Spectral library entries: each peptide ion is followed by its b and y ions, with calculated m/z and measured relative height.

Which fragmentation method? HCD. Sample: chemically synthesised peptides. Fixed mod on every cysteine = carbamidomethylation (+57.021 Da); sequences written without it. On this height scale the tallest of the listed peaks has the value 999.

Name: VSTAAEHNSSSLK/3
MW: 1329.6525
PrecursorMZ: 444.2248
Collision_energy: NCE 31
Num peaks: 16
147.11 305 y1
187.11 219 b2
260.20 102 y2
386.70 258 y7(2+)
430.23 82 b5
451.22 136 y8(2+)
486.74 454 y9(2+)
521.29 101 y5
522.26 713 y10(2+)
572.78 724 y11(2+)
616.30 999 y12(2+)
635.34 296 y6
772.39 402 y7
901.44 226 y8
972.47 187 y9
1043.51 73 y10

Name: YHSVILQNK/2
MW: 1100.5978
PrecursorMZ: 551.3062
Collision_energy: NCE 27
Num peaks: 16
147.11 83 y1
261.16 166 y2
301.13 989 b2
388.16 143 b3
389.21 90 y3
469.77 502 y8(2+)
487.23 73 b4
502.30 150 y4
600.31 137 b5
615.38 126 y5
713.40 78 b6
714.45 144 y6
801.48 999 y7
841.46 84 b7
938.54 17 y8
955.50 35 b8

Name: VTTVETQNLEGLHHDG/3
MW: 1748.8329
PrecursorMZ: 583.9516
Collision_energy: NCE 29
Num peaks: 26
191.07 27 y2
201.12 999 b2
302.17 68 b3
318.15 32 y6(2+)
328.13 295 y3
382.67 34 y7(2+)
401.24 24 b4
439.21 58 y8(2+)
465.18 374 y4
496.23 114 y9(2+)
560.26 164 y10(2+)
578.27 131 y5
610.79 470 y11(2+)
635.29 734 y6
675.31 761 y12(2+)
724.84 457 y13(2+)
759.39 30 b7
764.33 613 y7
775.37 837 y14(2+)
825.89 314 y15(2+)
873.43 35 b8
877.42 235 y8
991.46 366 y9
1119.52 125 y10
1220.57 220 y11
1349.61 208 y12

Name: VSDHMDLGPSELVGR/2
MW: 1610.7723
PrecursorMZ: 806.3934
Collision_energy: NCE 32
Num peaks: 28
175.12 78 y1
187.11 15 b2
232.14 135 y2
302.13 10 b3
331.21 64 y3
439.19 307 b4
444.29 133 y4
570.23 182 b5
573.34 34 y5
584.75 14 b11(2+)
655.83 334 y12(2+)
660.37 28 y6
685.26 358 b6
713.34 121 y13(2+)
756.86 181 y14(2+)
757.42 370 y7
798.35 158 b7
814.44 999 y8
855.37 71 b8
927.53 568 y9
952.42 8 b9
1042.55 769 y10
1168.49 34 b11
1173.59 606 y11
1281.58 35 b12
1310.65 40 y12
1380.65 21 b13
1425.68 21 y13

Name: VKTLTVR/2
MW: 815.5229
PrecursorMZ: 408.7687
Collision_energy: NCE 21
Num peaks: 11
175.12 17 y1
228.17 283 b2
274.19 9 y2
329.22 35 b3
359.23 237 y6(2+)
375.24 44 y3
442.30 8 b4
488.32 118 y4
589.37 999 y5
642.42 4 b6
717.46 29 y6